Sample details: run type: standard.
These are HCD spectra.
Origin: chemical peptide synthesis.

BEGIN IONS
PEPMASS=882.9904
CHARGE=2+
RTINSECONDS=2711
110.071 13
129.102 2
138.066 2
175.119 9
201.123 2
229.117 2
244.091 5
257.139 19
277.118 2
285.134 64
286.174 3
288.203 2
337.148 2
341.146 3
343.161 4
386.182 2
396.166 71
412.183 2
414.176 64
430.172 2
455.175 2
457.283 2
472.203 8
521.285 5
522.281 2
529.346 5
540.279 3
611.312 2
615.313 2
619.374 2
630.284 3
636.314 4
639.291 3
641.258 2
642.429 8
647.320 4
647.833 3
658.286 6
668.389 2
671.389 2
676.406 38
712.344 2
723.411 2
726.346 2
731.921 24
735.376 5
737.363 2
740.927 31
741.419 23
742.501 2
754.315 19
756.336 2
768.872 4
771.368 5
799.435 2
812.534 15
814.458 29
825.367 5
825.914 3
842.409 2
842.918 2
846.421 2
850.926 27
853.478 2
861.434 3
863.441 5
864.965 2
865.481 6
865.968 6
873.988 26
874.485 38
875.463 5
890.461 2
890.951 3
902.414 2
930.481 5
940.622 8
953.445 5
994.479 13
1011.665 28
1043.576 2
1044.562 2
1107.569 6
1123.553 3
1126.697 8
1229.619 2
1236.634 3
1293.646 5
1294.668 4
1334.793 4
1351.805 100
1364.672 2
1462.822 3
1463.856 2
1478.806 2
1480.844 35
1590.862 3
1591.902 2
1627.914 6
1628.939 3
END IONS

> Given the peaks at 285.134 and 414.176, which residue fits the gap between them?
Difference 129.042, in line with glutamate (E) (residue mass 129.043).

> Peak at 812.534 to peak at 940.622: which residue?
A residue mass of 128.095, that of lysine (K), matches the observed gap of 128.088.

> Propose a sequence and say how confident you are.
HFEPQDAKAVLQLLR
Confidence in the match: 0.99

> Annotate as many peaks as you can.
175.119 is y1+ +R | 288.203 is y2+ +L | 529.346 is y4+ +QL | 642.429 is y5+ +L | 812.534 is y7+ +AV | 940.622 is y8+ +K | 1011.665 is y9+ +A | 1126.697 is y10+ +D | 1351.805 is y12+ +PQ | 676.406 is y12++ | 1480.844 is y13+ +E | 740.927 is y13++ | 1627.914 is y14+ +F | 814.458 is y14++ | 285.134 is b2+ +HF | 414.176 is b3+ +E | 639.291 is b5+ +PQ | 754.315 is b6+ +D | 953.445 is b8+ +AK | 1123.553 is b10+ +AV | 1236.634 is b11+ +L | 1590.862 is b14+ +QLL | 731.921 is y13-H2O++ | 396.166 is b3-H2O+ | 257.139 is a2+ | 386.182 is a3+ | 873.988 is precursor-H2O++ | 874.485 is precursor-NH3++ | 244.091 is internal QD | 277.118 is internal FE | 341.146 is internal PQD | 412.183 is internal PQDA | 540.279 is internal PQDAK | 611.312 is internal PQDAKA | 110.071 is imm. H

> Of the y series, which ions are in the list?
y1, y2, y4, y5, y7, y8, y9, y10, y12, y13 and y14.